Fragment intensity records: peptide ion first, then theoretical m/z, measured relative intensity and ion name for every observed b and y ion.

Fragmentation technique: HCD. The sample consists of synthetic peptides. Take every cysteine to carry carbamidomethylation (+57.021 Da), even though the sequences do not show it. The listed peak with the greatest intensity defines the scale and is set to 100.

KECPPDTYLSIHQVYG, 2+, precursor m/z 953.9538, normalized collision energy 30
239.1026 [6.0] [y2] 258.1448 [5.0] [b2] 338.1711 [2.0] [y3] 418.1755 [34.0] [b3]
466.2296 [9.0] [y4] 515.2283 [3.0] [b4] 596.2712 [3.0] [b10^2] 603.2885 [19.0] [y5]
716.3726 [2.0] [y6] 721.3427 [43.0] [b12^2] 727.3079 [10.0] [b6] 745.3698 [8.0] [y13^2]
785.3719 [100.0] [b13^2] 803.4046 [5.0] [y7] 825.3851 [4.0] [y14^2] 828.3557 [3.0] [b7]
834.9061 [53.0] [b14^2] 916.4378 [15.0] [b15^2] 991.4189 [4.0] [b8] 1079.5520 [2.0] [y9]
1104.5031 [7.0] [b9] 1180.5997 [3.0] [y10] 1191.5350 [7.0] [b10] 1295.6266 [2.0] [y11]
1304.6191 [17.0] [b11] 1392.6794 [6.0] [y12] 1441.6780 [6.0] [b12] 1489.7322 [8.0] [y13]

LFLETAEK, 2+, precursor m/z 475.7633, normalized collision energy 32
147.1128 [8.0] [y1] 261.1598 [30.0] [b2] 276.1554 [10.0] [y2] 345.6871 [1.0] [y6^2]
347.1925 [13.0] [y3] 374.2438 [2.0] [b3] 419.2213 [2.0] [y7^2] 448.2402 [30.0] [y4]
577.2828 [28.0] [y5] 690.3668 [100.0] [y6] 837.4352 [38.0] [y7]

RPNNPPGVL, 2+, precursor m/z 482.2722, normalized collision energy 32
132.1019 [33.0] [y1] 231.1703 [8.0] [y2] 241.6271 [2.0] [b4^2] 290.1535 [12.0] [b5^2]
338.6799 [3.0] [b6^2] 367.1906 [7.0] [b7^2] 368.2041 [5.0] [b3] 385.2445 [6.0] [y4]
416.7249 [7.0] [b8^2] 482.2470 [61.0] [b4] 579.2997 [6.0] [b5] 733.3740 [100.0] [b7]
832.4424 [49.0] [b8]

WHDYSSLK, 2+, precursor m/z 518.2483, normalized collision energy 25
147.1128 [23.0] [y1] 260.1969 [5.0] [y2] 324.1455 [63.0] [b2] 347.2289 [3.0] [y3]
425.2087 [100.0] [y7^2] 434.2609 [4.0] [y4] 439.1725 [8.0] [b3] 597.3243 [15.0] [y5]
602.2358 [2.0] [b4] 689.2678 [2.0] [b5] 712.3512 [93.0] [y6] 776.2998 [5.0] [b6]
849.4101 [30.0] [y7] 889.3839 [8.0] [b7]

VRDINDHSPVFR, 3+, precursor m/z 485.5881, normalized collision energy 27
175.1190 [5.0] [y1] 256.1768 [1.0] [b2] 259.6579 [9.0] [y4^2] 303.1739 [3.0] [y5^2]
322.1874 [2.0] [y2] 357.1825 [2.0] [b6^2] 371.2037 [5.0] [b3] 371.7034 [11.0] [y6^2]
421.2558 [3.0] [y3] 425.7119 [47.0] [b7^2] 429.2169 [2.0] [y7^2] 469.2279 [64.0] [b8^2]
484.2878 [2.0] [b4] 517.7543 [2.0] [b9^2] 518.3085 [100.0] [y4] 542.7803 [4.0] [y9^2]
567.2885 [4.0] [b10^2] 598.3307 [6.0] [b5] 600.2938 [4.0] [y10^2] 605.3406 [52.0] [y5]
640.8228 [2.0] [b11^2] 713.3577 [47.0] [b6] 742.3995 [3.0] [y6] 850.4166 [3.0] [b7]
937.4486 [2.0] [b8]

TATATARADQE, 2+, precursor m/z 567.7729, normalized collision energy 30
148.0604 [11.0] [y1] 173.0921 [96.0] [b2] 274.1397 [27.0] [b3] 276.1190 [7.0] [y2]
345.1768 [6.0] [b4] 391.1460 [3.0] [y3] 481.7305 [6.0] [y9^2] 618.2842 [9.0] [y5]
673.3628 [5.0] [b7] 689.3213 [34.0] [y6] 744.3999 [5.0] [b8] 790.3690 [89.0] [y7]
859.4268 [10.0] [b9] 861.4061 [58.0] [y8] 962.4537 [100.0] [y9] 987.4854 [7.0] [b10]
1033.4908 [4.0] [y10]

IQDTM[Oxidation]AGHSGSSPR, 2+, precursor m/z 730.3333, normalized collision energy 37
175.1190 [12.0] [y1] 242.1499 [42.0] [b2] 272.1717 [22.0] [y2] 357.1768 [24.0] [b3]
359.2037 [16.0] [y3] 364.1777 [5.0] [y7^2] 392.6884 [4.0] [y8^2] 428.2070 [16.0] [y9^2]
446.2358 [5.0] [y4] 458.2245 [5.0] [b4] 501.7247 [7.0] [y10^2] 503.2572 [37.0] [y5]
552.2485 [13.0] [y11^2] 590.2892 [87.0] [y6] 609.7620 [19.0] [y12^2] 673.7913 [7.0] [y13^2]
727.3482 [49.0] [y7] 784.3696 [96.0] [y8] 855.4067 [100.0] [y9] 1002.4421 [13.0] [y10]
1103.4899 [15.0] [y11] 1218.5167 [28.0] [y12]

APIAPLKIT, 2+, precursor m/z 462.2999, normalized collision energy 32
120.0655 [15.0] [y1] 169.0972 [100.0] [b2] 233.1496 [14.0] [y2] 282.1812 [97.0] [b3]
286.1943 [16.0] [y5^2] 353.2183 [35.0] [b4] 361.2445 [36.0] [y3] 426.7813 [31.0] [y8^2]
450.2711 [4.0] [b5] 474.3286 [5.0] [y4] 563.3552 [9.0] [b6] 571.3813 [82.0] [y5]
642.4185 [79.0] [y6] 691.4501 [12.0] [b7] 755.5026 [27.0] [y7] 804.5342 [5.0] [b8]